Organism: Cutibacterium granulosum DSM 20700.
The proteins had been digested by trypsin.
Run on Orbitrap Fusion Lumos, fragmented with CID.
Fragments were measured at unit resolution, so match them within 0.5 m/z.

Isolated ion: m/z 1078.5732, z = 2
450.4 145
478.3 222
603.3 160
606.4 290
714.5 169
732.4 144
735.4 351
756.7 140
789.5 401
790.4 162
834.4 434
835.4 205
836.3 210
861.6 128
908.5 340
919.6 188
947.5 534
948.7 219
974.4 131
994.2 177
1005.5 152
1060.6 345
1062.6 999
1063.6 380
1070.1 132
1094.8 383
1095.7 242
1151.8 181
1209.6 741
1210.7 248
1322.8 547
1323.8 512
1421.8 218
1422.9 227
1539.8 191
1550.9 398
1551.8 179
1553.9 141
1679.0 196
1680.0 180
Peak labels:
603.3	y5
732.4	y6 +E
789.5	y7 +G
1005.5	y9 +SE
1062.6	y10 +G
1209.6	y11 +F
1322.8	y12 +L
1421.8	y13 +V
1550.9	y14 +E
1679.0	y15 +Q
908.5	y16++ +H
478.3	b5
606.4	b6 +Q
735.4	b7 +E
834.4	b8 +V
947.5	b9 +L
1094.8	b10 +F
1553.9	b15
714.5	y6-H2O
450.4	a5
919.6	a9
790.4	y7 isotope
835.4	b8 isotope
948.7	b9 isotope
1063.6	y10 isotope
1095.7	b10 isotope
1210.7	y11 isotope
1323.8	y12 isotope
1422.9	y13 isotope
1551.8	y14 isotope
1680.0	y15 isotope
First choice: GLVAHQEVLFGSEGETLTIR
ID confidence: 0.99
Other contenders: none found
Modified residues: none
Elemental formula: C95H154N26O31
Calculated monoisotopic mass: 2155.1273 Da
Precursor mass error: +2.1 ppm
Bond coverage: 11 of 19
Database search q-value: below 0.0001
Source protein: 4-hydroxy-tetrahydrodipicolinate reductase (dapB, U1EUW9)
Species: Cutibacterium granulosum
Precursor neutral mass: 2155.132 Da
Stretches of unproven order: G1-A4, S12-E13, T16-R20